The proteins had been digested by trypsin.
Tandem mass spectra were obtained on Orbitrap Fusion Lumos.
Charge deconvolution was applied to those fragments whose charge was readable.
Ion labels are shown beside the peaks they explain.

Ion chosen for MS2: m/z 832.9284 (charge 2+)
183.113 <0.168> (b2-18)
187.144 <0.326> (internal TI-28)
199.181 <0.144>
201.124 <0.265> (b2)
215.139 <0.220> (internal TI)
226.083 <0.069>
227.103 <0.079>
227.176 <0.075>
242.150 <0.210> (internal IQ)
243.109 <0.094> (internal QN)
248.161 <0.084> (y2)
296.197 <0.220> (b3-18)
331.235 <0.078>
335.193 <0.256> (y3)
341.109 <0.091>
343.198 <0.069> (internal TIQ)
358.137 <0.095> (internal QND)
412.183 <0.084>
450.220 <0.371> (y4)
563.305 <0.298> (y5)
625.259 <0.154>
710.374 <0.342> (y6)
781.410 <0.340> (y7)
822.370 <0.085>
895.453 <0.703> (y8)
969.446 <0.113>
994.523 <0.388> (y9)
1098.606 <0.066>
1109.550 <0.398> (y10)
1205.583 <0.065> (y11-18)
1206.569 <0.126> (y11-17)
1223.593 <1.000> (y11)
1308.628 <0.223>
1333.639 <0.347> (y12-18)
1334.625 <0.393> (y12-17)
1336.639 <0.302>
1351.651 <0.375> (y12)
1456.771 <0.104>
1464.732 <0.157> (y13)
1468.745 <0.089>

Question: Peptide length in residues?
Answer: It contains 15 residues.

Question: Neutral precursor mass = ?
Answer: 1663.842 Da, calculated as (m/z − 1.00728) × 2.

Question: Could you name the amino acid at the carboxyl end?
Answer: The residue is lysine (K).

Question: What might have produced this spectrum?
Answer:
1) VTIQNDVNAFIDSTK (99%)

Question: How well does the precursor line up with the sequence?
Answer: The m/z should be 832.9281 in theory, so the error is +0.3 ppm.

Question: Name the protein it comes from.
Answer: DNA-directed RNA polymerase I subunit RPA190 (RPA190, P10964), residues 428 to 442.

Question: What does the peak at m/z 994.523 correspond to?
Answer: m/z 994.523 is due to y9, that is, the last 9 residues (VNAFIDSTK), charge 1+.